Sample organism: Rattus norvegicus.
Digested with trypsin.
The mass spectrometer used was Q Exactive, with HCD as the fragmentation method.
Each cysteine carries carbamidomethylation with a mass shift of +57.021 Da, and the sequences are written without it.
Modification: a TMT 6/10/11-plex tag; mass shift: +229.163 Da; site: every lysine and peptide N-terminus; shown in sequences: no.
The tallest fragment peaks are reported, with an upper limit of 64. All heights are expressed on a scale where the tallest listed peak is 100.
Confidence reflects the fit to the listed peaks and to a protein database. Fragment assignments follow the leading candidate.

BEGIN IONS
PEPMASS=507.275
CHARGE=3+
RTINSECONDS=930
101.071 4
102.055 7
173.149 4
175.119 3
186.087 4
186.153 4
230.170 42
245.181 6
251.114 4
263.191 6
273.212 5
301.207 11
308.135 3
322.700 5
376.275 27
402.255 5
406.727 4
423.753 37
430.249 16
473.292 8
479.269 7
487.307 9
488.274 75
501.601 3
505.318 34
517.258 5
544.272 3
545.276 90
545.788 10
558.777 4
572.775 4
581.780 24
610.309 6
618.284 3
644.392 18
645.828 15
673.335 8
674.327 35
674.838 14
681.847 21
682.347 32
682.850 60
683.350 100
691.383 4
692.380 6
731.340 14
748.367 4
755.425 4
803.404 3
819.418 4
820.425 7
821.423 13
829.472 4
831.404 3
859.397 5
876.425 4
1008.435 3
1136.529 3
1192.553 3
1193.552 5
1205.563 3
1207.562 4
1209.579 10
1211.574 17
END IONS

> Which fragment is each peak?
376.275 y1, 505.318 y2, 423.753 y5²⁺, 488.274 y6²⁺, 545.788 y7²⁺, 610.309 y8²⁺, 301.207 b1, 430.249 b2, 545.276 b3, 731.340 b5, 859.397 b6, 572.775 b8²⁺, 487.307 y2-H2O, 644.392 y3-NH3, 322.700 y3-NH3²⁺, 829.472 y5-NH3, 479.269 y6-H2O²⁺, 273.212 a1, 402.255 a2, 831.404 a6, 501.601 precursor-NH3³⁺, 186.087 int. GQ, 101.071 immonium Q, 102.055 immonium E, 230.170 whole tag

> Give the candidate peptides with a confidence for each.
AEDEGQREK
Confidence: 0.99

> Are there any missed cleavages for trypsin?
The number of missed sites is 1: after R7.

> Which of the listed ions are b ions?
b1, b2, b3, b5, b6 and b8.